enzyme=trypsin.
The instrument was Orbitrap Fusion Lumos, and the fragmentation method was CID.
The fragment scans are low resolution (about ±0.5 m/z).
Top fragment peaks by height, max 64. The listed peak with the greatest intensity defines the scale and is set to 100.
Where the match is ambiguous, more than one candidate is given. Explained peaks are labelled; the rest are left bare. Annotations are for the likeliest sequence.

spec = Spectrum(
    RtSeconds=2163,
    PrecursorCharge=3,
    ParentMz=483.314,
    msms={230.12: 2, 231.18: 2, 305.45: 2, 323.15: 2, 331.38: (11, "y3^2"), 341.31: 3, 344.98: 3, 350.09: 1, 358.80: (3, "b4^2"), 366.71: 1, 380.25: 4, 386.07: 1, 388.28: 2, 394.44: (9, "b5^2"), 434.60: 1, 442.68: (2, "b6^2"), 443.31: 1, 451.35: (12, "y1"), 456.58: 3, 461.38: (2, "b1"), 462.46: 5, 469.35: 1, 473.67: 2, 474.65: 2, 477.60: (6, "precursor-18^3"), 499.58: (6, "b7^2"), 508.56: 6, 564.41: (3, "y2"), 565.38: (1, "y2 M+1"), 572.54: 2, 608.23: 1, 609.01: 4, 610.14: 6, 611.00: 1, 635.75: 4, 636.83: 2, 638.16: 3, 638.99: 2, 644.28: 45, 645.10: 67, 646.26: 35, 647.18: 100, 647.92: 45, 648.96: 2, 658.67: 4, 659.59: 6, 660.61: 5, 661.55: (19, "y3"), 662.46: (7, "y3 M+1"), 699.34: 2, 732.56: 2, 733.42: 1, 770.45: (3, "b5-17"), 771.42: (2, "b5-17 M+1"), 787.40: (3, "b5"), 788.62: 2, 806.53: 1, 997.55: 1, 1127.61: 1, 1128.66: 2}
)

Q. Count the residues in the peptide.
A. The peptide is 8 residues long.

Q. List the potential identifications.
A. [TMTpro]-RPSAAPIK[TMTpro], 99%

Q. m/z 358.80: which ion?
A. The annotation at m/z 358.80 is b4^2, which stands for the first 4 residues (RPSA), charge 2+.

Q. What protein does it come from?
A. Cytoskeleton-associated protein 5 (CKAP5, Q14008), residues 1426 to 1433.